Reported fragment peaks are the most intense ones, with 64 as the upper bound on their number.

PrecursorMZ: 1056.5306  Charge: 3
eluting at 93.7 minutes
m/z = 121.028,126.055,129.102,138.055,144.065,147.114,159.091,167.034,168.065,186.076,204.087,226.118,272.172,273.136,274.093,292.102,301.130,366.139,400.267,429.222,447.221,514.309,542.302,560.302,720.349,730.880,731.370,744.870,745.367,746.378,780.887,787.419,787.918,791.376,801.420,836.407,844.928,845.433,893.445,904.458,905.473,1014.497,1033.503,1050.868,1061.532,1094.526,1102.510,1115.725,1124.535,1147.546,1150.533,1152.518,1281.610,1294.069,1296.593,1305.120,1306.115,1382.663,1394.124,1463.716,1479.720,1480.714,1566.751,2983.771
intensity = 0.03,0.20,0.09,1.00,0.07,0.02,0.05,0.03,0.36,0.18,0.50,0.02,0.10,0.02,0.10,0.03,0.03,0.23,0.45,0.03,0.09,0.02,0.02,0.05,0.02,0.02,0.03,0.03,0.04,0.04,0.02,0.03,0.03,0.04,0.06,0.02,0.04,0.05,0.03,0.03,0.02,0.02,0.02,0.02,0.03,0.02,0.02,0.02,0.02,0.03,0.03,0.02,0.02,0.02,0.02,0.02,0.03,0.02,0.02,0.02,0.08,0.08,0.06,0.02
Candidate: KNWIQYKEGFGHLSPTGTTEFWLGNEK (confidence 90%)
PTMs: none; Chemical formula: C147H211N37O42; Calculated monoisotopic mass: 3166.5512 Da; Precursor mass error: +5.9 ppm; Bond coverage: 12 of 26; Protein match: Fibrinogen gamma chain (FGG, P02679); Residues: 232-258; Taxon: Homo sapiens; Observed mass: 3166.570 Da; Stretches of unproven order: K1-W3, Q5-H12, G17-E20, G24-E26
Identified fragments:
y1-H2O 129.10
y1 147.11
immonium W 159.09
b2-NH3 226.12
b3 429.22
y4 447.22
a4 514.31
b4 542.30
y5 560.30
b12²⁺ 744.87
b12²⁺+i 745.37
y6 746.38
b13²⁺ 801.42
b14-NH3²⁺ 836.41
b14²⁺ 844.93
b14²⁺+i 845.43
y7 893.45
b18-NH3²⁺ 1014.50
p-NH3³⁺ 1050.87
y11 1281.61
y23-NH3²⁺ 1305.12
y12 1382.66
y13 1479.72
y13+i 1480.71
y14 1566.75

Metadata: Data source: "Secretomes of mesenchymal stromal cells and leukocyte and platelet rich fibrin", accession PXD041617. Sample species: Homo sapiens. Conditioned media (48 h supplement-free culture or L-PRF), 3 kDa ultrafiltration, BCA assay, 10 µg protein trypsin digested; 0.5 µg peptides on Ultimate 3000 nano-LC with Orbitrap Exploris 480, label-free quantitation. Sample conditions: material: L-PRF conditioned medium; extract: conditioned medium, 3 kDa ultrafiltration. Digested with trypsin. The method of fragmentation was HCD.